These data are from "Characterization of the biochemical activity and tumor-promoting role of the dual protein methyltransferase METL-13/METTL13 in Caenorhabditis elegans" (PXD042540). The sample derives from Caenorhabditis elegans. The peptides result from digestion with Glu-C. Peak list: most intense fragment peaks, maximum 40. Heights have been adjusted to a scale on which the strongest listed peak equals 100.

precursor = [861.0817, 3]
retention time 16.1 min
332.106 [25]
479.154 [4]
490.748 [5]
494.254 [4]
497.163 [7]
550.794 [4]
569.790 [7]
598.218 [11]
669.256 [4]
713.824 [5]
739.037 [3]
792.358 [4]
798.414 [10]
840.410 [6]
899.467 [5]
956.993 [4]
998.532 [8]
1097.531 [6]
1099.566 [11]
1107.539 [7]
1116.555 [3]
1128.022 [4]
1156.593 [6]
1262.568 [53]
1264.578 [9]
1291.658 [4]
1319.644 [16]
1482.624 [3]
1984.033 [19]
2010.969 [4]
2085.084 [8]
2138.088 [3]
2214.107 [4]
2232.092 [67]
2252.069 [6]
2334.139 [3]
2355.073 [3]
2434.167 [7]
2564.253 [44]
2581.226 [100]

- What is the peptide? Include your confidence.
  TQVNQNITVTGYPGDKPVATM(ox)W(ox)E
Est. probability: 0.90

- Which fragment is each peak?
  y3-18 at 479.15, y3 at 497.16, y4 at 598.22, y5 at 669.26, y14^2 at 792.36, b7 at 798.41, b8 at 899.47, b18^2 at 956.99, b9 at 998.53, b10 at 1099.57, b21-18^2 at 1107.54, b21^2 at 1116.56, b11 at 1156.59, y11 at 1262.57, a12 at 1291.66, b12 at 1319.64, b19 at 1984.03, y18 at 2010.97, b20 at 2085.08, b21-18 at 2214.11, b21 at 2232.09, y21-18 at 2334.14, b22 at 2434.17, p at 2581.23

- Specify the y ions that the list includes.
  y3, y4, y5, y11, y14 and y18.